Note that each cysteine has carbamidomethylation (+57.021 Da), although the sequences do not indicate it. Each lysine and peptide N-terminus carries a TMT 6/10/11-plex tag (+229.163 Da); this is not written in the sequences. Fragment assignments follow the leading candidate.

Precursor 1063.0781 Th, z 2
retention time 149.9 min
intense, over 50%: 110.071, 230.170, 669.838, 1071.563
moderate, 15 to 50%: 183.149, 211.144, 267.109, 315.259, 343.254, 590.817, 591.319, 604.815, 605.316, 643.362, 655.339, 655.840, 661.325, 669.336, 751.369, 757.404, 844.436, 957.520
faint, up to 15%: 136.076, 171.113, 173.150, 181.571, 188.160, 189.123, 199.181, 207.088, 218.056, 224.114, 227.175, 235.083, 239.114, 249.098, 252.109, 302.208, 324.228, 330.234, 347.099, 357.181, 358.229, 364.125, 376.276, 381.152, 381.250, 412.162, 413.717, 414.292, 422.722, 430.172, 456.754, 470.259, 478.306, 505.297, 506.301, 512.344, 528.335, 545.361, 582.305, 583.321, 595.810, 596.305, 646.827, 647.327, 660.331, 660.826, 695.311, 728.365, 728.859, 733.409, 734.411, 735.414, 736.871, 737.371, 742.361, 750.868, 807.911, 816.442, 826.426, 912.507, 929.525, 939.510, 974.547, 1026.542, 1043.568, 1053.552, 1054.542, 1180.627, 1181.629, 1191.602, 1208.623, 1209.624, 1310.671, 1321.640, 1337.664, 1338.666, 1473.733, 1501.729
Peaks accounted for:
| m/z | ion |
|---|---|
| 189.123 | y2 +GL |
| 302.208 | y3 +L |
| 512.344 | y5 +PI |
| 343.254 | b1 +I |
| 414.292 | b2 +A |
| 528.335 | b3 +N |
| 643.362 | b4 +D |
| 757.404 | b5 +N |
| 844.436 | b6 +S |
| 957.520 | b7 +L |
| 1071.563 | b8 +N |
| 1208.623 | b9 +H |
| 604.815 | b9^2 |
| 1337.664 | b10 +E |
| 669.336 | b10^2 |
| 750.868 | b11^2 +Y |
| 171.113 | y2-H2O |
| 826.426 | b6-H2O |
| 939.510 | b7-H2O |
| 1053.552 | b8-H2O |
| 1054.542 | b8-NH3 |
| 1191.602 | b9-NH3 |
| 595.810 | b9-H2O^2 |
| 596.305 | b9-NH3^2 |
| 660.331 | b10-H2O^2 |
| 660.826 | b10-NH3^2 |
| 742.361 | b11-NH3^2 |
| 315.259 | a1 |
| 816.442 | a6 |
| 929.525 | a7 |
| 1043.568 | a8 |
| 1180.627 | a9 |
| 183.149 | int(LP-CO) |
| 199.181 | int(IL-CO) |
| 211.144 | int(LP) |
| 224.114 | int(NH-CO) |
| 227.175 | int(IL) |
| 239.114 | int(HE-CO) |
| 249.098 | int(HE-H2O) |
| 252.109 | int(NH) |
| 267.109 | int(HE) |
| 324.228 | int(LPI) |
| 381.152 | int(NHE) |
| 381.250 | int(PILG) |
| 412.162 | int(HEY-H2O) |
| 430.172 | int(HEY) |
| 110.071 | imm. H |
| 136.076 | imm. Y |
| 230.170 | intact tag |
| 605.316 | b9^2 isotope |
| 661.325 | b10-NH3^2 isotope |
| 669.838 | b10^2 isotope |
| 1181.629 | a9 isotope |
| 1209.624 | b9 isotope |
| 1338.666 | b10 isotope |
Top hit: IANDNSLNHEYLPILGL [firm]
Calculated mass: 2124.1418 Da
Intensity explained: 76%
Bond coverage: 14 of 16
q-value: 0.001

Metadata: Sample source (organism): Mus musculus. Peptides were produced with trypsin as the protease. The instrument in this experiment was Orbitrap Eclipse; ions were fragmented by HCD.